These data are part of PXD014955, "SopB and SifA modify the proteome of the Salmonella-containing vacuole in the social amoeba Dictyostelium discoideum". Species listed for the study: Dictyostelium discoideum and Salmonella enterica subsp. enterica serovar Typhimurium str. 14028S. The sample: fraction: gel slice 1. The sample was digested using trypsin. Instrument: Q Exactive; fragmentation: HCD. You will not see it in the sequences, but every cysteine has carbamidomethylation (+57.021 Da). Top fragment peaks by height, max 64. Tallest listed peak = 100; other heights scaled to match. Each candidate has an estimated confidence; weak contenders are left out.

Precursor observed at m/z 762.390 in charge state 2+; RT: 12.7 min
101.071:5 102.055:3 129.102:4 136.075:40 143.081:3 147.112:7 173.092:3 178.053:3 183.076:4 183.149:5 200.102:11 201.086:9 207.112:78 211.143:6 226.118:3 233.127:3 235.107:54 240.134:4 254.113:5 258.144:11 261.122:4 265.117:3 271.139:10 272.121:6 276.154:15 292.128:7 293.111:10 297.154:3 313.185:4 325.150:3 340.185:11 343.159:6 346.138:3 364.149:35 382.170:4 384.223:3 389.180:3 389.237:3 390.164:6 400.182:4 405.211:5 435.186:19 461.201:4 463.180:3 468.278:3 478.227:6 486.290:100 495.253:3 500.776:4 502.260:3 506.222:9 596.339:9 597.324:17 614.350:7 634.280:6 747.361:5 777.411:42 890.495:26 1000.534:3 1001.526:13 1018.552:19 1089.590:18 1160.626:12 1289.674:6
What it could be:
- AYEAAQIYQPIEK	secure, 99%
Modifications: none
Molecular formula: C70H106N16O22
Calculated monoisotopic mass: 1522.7668 Da
Intensity explained: 94%
Residues whose order the peaks leave open: A1-Y2
Peaks accounted for:
101.071 5 immonium Q
102.055 3 immonium E
129.102 4 y1-H2O
136.075 40 immonium Y
143.081 3 int(AA)
147.112 7 y1
173.092 3 int(EA-CO)
178.053 3 unassigned
183.076 4 int(EA-H2O)
183.149 5 int(PI-CO)
200.102 11 int(AQ)
201.086 9 int(EA)
207.112 78 a2
211.143 6 int(PI)
226.118 3 int(QP)
233.127 3 unassigned
235.107 54 b2
240.134 4 unassigned
254.113 5 int(EAA-H2O)
258.144 11 y2-H2O
261.122 4 unassigned
265.117 3 int(YE-CO)
271.139 10 int(AAQ)
272.121 6 int(EAA)
276.154 15 y2
292.128 7 int(YQ)
293.111 10 int(YE)
297.154 3 unassigned
313.185 4 int(AQI)
325.150 3 unassigned
340.185 11 int(PIE)
343.159 6 unassigned
346.138 3 b3-H2O
364.149 35 b3
382.170 4 unassigned
384.223 3 int(AAQI)
389.180 3 int(YQP)
389.237 3 y3
390.164 6 unassigned
400.182 4 int(EAAQ)
405.211 5 int(QIY)
435.186 19 b4
461.201 4 unassigned
463.180 3 unassigned
468.278 3 y4-H2O
478.227 6 a5
486.290 100 y4
495.253 3 unassigned
500.776 4 y8-H2O 2+
502.260 3 int(IYQP)
506.222 9 b5
596.339 9 y5-H2O
597.324 17 y5-NH3
614.350 7 y5
634.280 6 b6
747.361 5 b7
777.411 42 y6
890.495 26 y7
1000.534 3 y8-H2O
1001.526 13 y8-NH3
1018.552 19 y8
1089.590 18 y9
1160.626 12 y10
1289.674 6 y11